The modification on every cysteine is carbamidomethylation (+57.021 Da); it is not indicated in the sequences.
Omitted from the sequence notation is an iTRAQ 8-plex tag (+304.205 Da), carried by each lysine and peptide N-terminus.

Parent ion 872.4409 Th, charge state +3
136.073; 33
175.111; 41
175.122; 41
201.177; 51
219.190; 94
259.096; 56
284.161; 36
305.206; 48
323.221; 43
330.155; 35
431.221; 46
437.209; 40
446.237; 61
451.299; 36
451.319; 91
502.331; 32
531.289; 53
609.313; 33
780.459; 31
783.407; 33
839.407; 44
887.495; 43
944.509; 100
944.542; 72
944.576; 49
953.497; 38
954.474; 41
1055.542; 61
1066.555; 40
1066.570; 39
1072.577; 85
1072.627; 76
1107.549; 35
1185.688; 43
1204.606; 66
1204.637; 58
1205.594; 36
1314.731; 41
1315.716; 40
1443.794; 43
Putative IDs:
- QYNENIVMDPGNVDIYPSSR (high, 90%)
Mods: only the fixed ones | Chemical formula: C106[13C]7H175N30[15N]O38S | Theoretical neutral mass: 2614.2640 Da | Mass error: +14.1 ppm | Bonds covered: 6 of 19 | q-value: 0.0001 | Precursor neutral mass: 2614.301 Da | Order not shown by the fragments: Q1-I6, V7-D9, G11-I15, P17-S19
Interpreted peaks: 175.122 y1 | 446.237 y4 | 609.313 y5 | 1107.549 y10 | 1204.606 y11 | 1066.555 b6 | 136.073 Imm-Y

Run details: Species sampled: Arachis hypogaea. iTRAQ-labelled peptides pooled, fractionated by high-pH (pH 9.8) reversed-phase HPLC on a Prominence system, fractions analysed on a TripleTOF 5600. The sample: run type: fraction series; material: shell; extract: high-pH reversed-phase peptide fraction; itraq channels: mixed treatment conditions. Digestion: trypsin. The measurements were made on TripleTOF 5600.